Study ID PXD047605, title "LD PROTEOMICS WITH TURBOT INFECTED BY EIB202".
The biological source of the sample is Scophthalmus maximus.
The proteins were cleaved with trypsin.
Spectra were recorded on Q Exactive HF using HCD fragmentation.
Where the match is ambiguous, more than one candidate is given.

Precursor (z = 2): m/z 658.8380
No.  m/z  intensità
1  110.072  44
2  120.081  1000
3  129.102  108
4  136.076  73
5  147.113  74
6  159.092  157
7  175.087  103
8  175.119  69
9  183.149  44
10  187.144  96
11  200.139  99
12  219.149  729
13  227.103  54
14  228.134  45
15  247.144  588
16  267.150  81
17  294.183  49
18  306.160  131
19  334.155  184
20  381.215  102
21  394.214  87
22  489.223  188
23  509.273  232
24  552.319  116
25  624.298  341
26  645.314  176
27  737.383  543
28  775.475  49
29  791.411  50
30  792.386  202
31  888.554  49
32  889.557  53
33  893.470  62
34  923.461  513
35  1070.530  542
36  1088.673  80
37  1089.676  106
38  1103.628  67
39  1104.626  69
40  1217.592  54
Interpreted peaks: 147.11 is y1, 294.18 is y2, 381.22 is y3, 509.27 is y5, 624.30 is y6, 737.38 is y7, 923.46 is y8, 1070.53 is y9, 1217.59 is y10, 247.14 is b2, 394.21 is b3, 129.10 is y1-H2O, 219.15 is a2, 306.16 is internal-FW-CO, 334.16 is internal-FW, 120.08 is imm(F), 159.09 is imm(W)
Peptide: VFFWIDGASFK
Assignment confidence: confident
Mods: none; Monoisotopic mass: 1315.6601 Da; Explained intensity: 73%; Cleavages seen: 9 of 10; Measured neutral mass: 1315.661 Da; Termini: one end was not made by the enzyme; Stretches of unproven order: G7-A8